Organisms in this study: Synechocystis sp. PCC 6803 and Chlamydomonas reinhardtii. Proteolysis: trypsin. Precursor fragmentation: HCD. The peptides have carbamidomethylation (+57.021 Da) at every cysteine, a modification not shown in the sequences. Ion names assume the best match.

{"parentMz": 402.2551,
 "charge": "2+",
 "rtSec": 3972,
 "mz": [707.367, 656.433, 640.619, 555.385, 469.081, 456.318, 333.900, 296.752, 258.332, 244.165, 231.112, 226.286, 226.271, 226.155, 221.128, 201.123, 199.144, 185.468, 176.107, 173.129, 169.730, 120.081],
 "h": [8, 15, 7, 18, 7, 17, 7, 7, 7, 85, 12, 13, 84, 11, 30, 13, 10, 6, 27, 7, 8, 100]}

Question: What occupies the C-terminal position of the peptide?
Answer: K (lysine).

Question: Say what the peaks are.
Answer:
120.081,Imm-F
244.165,y2
221.128,a2
555.385,y5
456.318,y4
656.433,y6
201.123,internal TV
231.112,b2-H2O
226.155,y2-H2O
199.144,internal VV
173.129,internal TV-CO

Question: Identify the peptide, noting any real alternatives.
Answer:
  FTVVLPK [99%]

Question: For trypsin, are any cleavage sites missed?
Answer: Count: 0.